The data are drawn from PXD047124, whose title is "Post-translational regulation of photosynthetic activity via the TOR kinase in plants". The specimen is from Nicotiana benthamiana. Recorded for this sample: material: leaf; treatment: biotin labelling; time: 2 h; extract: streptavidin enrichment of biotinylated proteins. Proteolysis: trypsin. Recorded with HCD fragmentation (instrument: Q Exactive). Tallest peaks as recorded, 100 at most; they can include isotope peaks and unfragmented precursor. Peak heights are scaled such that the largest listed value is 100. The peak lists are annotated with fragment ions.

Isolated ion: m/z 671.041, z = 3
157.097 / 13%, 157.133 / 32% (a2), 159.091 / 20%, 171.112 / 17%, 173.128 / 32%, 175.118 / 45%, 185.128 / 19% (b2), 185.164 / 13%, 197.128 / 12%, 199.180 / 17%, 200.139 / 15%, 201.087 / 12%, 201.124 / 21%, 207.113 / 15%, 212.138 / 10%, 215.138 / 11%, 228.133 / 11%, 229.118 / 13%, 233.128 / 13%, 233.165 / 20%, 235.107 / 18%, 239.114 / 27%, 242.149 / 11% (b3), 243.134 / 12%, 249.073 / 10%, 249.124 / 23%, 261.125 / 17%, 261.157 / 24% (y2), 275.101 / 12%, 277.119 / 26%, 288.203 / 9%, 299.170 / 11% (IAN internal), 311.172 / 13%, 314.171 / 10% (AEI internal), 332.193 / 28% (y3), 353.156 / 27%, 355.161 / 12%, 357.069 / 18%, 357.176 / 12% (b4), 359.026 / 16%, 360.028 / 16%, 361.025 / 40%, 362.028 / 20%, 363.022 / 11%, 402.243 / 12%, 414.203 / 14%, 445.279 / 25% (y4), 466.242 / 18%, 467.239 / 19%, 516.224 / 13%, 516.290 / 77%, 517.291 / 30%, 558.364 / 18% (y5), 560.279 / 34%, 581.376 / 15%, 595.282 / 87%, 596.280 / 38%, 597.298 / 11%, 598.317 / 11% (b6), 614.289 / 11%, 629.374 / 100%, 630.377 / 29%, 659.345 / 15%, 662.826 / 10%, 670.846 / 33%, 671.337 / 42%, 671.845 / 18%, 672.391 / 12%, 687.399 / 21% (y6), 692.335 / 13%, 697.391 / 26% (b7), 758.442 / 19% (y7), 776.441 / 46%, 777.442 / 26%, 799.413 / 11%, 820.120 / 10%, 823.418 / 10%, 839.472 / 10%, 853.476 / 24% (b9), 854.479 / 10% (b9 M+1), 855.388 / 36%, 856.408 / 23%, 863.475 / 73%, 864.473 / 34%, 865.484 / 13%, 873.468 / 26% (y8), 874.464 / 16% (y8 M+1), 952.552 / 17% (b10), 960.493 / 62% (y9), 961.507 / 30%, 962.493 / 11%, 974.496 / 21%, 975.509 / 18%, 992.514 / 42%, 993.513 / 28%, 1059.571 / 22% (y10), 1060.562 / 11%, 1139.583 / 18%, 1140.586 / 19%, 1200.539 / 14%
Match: ALGDQLVVGVVSDAEIIANK (high)
Molecular formula: C88H151N23O30; Matched intensity: 20%; Backbone bonds with an ion: 15 of 19; Measured neutral mass: 2010.101 Da